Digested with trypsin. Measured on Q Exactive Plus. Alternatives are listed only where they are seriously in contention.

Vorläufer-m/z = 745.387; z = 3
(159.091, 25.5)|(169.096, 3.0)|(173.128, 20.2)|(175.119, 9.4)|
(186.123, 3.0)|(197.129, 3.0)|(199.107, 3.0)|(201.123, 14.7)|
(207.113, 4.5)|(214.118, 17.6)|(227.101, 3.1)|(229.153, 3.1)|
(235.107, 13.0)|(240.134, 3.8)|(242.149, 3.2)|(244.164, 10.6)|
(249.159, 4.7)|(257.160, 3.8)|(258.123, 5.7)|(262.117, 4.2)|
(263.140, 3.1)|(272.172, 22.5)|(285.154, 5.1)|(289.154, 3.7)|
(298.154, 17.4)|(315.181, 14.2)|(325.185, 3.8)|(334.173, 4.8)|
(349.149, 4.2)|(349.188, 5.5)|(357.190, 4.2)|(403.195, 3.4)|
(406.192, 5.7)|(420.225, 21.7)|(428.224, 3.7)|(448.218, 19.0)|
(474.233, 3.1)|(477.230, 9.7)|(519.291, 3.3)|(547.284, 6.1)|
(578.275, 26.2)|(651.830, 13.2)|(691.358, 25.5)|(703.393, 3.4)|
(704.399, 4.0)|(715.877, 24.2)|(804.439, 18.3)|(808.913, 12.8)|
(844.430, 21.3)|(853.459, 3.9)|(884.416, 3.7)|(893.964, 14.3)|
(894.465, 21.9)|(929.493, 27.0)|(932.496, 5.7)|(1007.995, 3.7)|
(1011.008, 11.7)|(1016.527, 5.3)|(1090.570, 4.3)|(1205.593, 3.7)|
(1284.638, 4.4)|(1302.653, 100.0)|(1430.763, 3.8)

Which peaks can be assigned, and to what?
406.192: y(4), 477.230: y(5), 578.275: y(6), 691.358: y(7), 804.439: y(8), 1090.570: y(11), 1205.593: y(12), 1430.763: y(14), 715.877: y(14)²⁺, 808.913: y(15)²⁺, 844.430: y(16)²⁺, 893.964: y(17)²⁺, 929.493: y(18)²⁺, 1011.008: y(19)²⁺, 214.118: b(3), 448.218: b(5), 547.284: b(6), 932.496: b(9), 1302.653: b(13), 651.830: b(13)²⁺, 1016.527: y(10)-NH3, 1284.638: b(13)-H2O, 186.123: a(3), 420.225: a(5), 519.291: a(6), 207.113: int YA-CO, 235.107: int YA, 242.149: int QL, 258.123: int AW, 263.140: int VY, 315.181: int WK, 334.173: int VYA, 357.190: int VAW, 159.091: immonium W, 894.465: y(17)²⁺ isotope

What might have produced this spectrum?
1. GGVYAVAWKPDGTQLLTASGDK	confident

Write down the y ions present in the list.
y4, y5, y6, y7, y8, y11, y12, y14, y15, y16, y17, y18 and y19.

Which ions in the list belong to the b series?
b3, b5, b6, b9 and b13.